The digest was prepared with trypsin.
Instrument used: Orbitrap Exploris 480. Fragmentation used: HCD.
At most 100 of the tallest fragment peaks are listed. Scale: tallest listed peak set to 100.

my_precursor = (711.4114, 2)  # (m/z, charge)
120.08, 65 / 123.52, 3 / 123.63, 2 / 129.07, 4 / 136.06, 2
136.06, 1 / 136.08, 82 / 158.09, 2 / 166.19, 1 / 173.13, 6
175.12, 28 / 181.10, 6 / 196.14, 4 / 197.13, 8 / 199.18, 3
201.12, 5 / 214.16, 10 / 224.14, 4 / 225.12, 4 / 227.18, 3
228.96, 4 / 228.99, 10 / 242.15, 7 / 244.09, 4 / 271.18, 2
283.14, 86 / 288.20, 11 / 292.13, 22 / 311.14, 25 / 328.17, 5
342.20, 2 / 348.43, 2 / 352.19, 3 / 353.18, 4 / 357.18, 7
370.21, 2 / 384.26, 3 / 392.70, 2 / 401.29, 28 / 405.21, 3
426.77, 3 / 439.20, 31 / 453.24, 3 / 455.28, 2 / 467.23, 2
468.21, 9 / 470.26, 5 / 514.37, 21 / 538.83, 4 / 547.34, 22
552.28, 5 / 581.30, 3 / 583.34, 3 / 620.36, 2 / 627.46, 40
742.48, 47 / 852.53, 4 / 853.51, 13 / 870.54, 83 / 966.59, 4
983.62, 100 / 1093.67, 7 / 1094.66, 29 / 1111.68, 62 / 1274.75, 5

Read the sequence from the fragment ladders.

The uncharged mass of the precursor at m/z 711.4114 (2+) is 1420.808 Da.

y ladder from the C-terminus, baseline water + proton = 19.018:
y1 175.12: +156.10 = R
y2 288.20: +113.08 = L/I
y3 401.29: +113.09 = L/I
y4 514.37: +113.08 = L/I
y5 627.46: +113.09 = L/I
y6 742.48: +115.02 = D
y7 870.54: +128.06 = Q
y8 983.62: +113.08 = L/I
y9 1111.68: +128.06 = Q
y10 1274.75: +163.07 = Y
Beyond the last y ion, up to the whole peptide (MH+): 147.07 = F

b ladder, read from the N-terminal end, beginning with a proton (1.007):
b2 311.14: +310.13 = perhaps F + Y (order unknown)
b3 439.20: +128.06 = Q
b4 552.28: +113.08 = L/I

matched_peptide = FYQLQDLILLR; calculated_mass = 1420.808 Da. The ladders do not distinguish L from I.

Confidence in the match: secure, 99%
What each peak is: 983.62 is y8, 283.14 is a2, 870.54 is y7, 136.08 is immonium Y, 120.08 is immonium F, 1111.68 is y9, 742.48 is y6, 627.46 is y5, 439.20 is b3, 1094.66 is y9-NH3, 175.12 is y1, 401.29 is y3, 311.14 is b2, 547.34 is y9-H2O++, 292.13 is internal-YQ, 514.37 is y4, 853.51 is y7-NH3, 288.20 is y2, 214.16 is internal-QL-CO, 1093.67 is y9-H2O, 357.18 is internal-LQD, 242.15 is internal-QL, 1274.75 is y10, 552.28 is b4, 470.26 is internal-LQDL, 852.53 is y7-H2O, 966.59 is y8-NH3, 244.09 is internal-QD, 384.26 is y3-NH3, 227.18 is internal-LI, 426.77 is y7-H2O++, 199.18 is internal-LI-CO, 405.21 is internal-YQL, 370.21 is internal-QLQ, 271.18 is y2-NH3, 342.20 is internal-DLI, 455.28 is internal-DLIL, 158.09 is y1-NH3